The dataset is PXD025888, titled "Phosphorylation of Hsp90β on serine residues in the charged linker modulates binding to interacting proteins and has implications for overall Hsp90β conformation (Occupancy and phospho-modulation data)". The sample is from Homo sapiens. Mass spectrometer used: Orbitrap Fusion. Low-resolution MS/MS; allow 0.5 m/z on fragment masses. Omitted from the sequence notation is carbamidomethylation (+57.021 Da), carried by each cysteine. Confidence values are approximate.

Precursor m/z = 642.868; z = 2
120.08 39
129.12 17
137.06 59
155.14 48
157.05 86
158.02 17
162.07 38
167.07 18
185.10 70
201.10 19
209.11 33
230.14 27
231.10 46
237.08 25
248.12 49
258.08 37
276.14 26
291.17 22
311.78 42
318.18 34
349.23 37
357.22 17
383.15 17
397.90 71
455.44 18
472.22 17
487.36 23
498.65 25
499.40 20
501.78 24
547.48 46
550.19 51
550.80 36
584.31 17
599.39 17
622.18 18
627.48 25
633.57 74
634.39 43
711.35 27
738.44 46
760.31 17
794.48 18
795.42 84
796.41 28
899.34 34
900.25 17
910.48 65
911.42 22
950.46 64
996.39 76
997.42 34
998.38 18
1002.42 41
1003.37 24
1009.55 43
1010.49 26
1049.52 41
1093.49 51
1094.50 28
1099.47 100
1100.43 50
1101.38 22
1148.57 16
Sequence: QFVDGPPGPVK[+8.0142]K[+8.0142]
Conf.: 99%
Also possible: none
PTMs: a heavy SILAC label on K11 and a heavy SILAC label on K12; Formula: C47[13C]12H93N11[15N]4O16; Calculated mass: 1283.7209 Da; Intensity explained: 31%; Backbone bonds with an ion: 7 of 11; Protein match: Rac GTPase-activating protein 1 (RACGAP1, Q9H0H5); Organism: Homo sapiens; Precursor neutral mass: 1283.721 Da; Order not shown by the fragments: Q1-F2, P6-G8, P9-V10
Fragment annotation: y1 at 155.14; y2 at 291.17; y4 at 487.36; y7 at 738.44; y8 at 795.42; y9 at 910.48; y10 at 1009.55; b2 at 276.14; y1-H2O at 137.06; b2-H2O at 258.08; b3-H2O at 357.22; b4-H2O at 472.22; a2 at 248.12; prec-H2O^2 at 633.57; immonium F at 120.08; y8 iso1 at 796.41; y9 iso1 at 911.42; y10 iso1 at 1010.49